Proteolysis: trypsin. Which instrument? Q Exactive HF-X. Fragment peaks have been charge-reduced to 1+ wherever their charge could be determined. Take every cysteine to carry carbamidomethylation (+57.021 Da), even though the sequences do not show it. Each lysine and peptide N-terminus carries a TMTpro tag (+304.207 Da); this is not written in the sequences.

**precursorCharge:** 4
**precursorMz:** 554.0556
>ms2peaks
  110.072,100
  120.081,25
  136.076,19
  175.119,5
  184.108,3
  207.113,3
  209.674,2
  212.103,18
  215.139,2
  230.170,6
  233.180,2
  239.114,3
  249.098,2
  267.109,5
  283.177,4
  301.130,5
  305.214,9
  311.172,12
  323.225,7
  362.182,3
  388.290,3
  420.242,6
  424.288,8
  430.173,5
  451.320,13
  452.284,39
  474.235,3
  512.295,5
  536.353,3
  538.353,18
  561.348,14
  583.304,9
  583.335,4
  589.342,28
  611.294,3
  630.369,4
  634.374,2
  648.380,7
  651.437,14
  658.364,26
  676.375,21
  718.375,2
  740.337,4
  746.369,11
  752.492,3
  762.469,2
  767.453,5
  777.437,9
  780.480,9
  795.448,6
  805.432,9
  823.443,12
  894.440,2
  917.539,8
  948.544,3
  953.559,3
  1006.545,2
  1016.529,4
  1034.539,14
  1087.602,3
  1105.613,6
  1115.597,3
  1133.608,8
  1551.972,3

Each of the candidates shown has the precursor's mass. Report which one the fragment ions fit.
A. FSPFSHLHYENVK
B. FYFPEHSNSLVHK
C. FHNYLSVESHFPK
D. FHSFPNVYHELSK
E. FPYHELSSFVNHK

Final answer: D, FHSFPNVYHELSK.

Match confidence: near certain
Ion assignments:
* 110.072 = imm. H
* 120.081 = imm. F
* 136.076 = imm. Y
* 184.108 = internal PN-CO
* 212.103 = internal PN
* 239.114 = internal HE-CO
* 249.098 = internal HE-H2O
* 267.109 = internal HE
* 301.130 = internal YH
* 305.214 = cleaved tag
* 311.172 = internal PNV
* 424.288 = a1
* 430.173 = internal YHE
* 451.320 = y1
* 452.284 = b1
* 474.235 = internal PNVY
* 538.353 = y2
* 561.348 = a2
* 589.342 = b2
* 611.294 = internal PNVYH
* 648.380 = a3
* 651.437 = y3
* 658.364 = b3-H2O
* 676.375 = b3
* 740.337 = internal PNVYHE
* 762.469 = y4-H2O
* 780.480 = y4
* 795.448 = a4
* 805.432 = b4-H2O
* 823.443 = b4
* 917.539 = y5
* 1006.545 = a6
* 1016.529 = b6-H2O
* 1034.539 = b6
* 1105.613 = a7
* 1115.597 = b7-H2O
* 1133.608 = b7